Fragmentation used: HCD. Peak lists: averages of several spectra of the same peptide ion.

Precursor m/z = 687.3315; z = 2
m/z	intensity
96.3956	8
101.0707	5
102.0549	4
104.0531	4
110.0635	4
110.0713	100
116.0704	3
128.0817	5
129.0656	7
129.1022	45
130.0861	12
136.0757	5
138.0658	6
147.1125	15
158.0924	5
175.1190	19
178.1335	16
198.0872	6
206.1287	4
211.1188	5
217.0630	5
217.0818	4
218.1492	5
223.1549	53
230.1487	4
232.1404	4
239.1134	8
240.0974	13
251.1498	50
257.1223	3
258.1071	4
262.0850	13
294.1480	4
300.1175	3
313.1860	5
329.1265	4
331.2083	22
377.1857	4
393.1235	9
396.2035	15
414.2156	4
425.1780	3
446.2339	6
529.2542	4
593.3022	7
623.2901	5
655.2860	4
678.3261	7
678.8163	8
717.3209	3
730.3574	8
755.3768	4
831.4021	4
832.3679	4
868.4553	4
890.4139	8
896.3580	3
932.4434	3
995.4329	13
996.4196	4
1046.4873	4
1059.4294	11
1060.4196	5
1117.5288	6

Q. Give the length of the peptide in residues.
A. Number of residues: 12.

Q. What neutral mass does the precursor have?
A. The value is 1372.648 Da, the product of (m/z − 1.00728) and 2.

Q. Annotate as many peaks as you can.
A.
101.0707: a1
110.0713: Imm-H
158.0924: y1-17
175.1190: y1
232.1404: y2
239.1134: b2-18
240.0974: b2-17
257.1223: b2
331.2083: y3
425.1780: b4-17
446.2339: y4
593.3022: y5
623.2901: y11^2
678.3261: precursor-18^2
678.8163: precursor-17^2
730.3574: y6
831.4021: y7
932.4434: y8
1046.4873: y9
1117.5288: y10

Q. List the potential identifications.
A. QQANTTHFDVGR (firm)